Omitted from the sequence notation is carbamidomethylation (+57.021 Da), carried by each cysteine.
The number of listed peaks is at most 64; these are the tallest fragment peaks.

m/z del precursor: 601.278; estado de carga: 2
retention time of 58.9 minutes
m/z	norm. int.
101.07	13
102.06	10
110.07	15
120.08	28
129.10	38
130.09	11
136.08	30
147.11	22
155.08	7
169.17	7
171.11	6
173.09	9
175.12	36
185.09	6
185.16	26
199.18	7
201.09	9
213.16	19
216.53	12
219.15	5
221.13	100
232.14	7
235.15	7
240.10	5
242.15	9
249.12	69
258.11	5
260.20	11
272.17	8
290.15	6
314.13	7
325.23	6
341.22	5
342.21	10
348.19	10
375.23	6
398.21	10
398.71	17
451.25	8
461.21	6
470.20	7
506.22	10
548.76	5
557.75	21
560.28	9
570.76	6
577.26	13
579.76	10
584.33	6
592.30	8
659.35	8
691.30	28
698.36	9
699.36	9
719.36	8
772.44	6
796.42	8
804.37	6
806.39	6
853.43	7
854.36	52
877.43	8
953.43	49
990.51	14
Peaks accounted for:
ion	m/z
y1+ +R	175.12
y2+ +D	290.15
y4+ +SE	506.22
y5+ +A	577.26
y6+ +N	691.30
y7+ +Y	854.36
y8+ +V	953.43
b2+ +TF	249.12
b3+ +V	348.19
a2+	221.13
immonium E	102.06
immonium F	120.08
immonium Y	136.08
Candidates:
1) TFVYNASEDR: almost certain
Mods: none
Chemical formula: C52H76N14O19
Bonds covered: 7 of 9
Protein match: Deubiquitinating protein VCPIP1 (VCPIP1, Q96JH7)
Residues: 949-958
Observed mass: 1200.541 Da
Residues whose order the peaks leave open: T1-F2, S7-E8

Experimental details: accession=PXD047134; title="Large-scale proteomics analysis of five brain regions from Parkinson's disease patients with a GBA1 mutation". The sample derives from Homo sapiens. Experimental condition: material: brain tissue; clinical group: idiopathic Parkinson's disease. The sample was digested using trypsin. Setup: Q Exactive HF, HCD.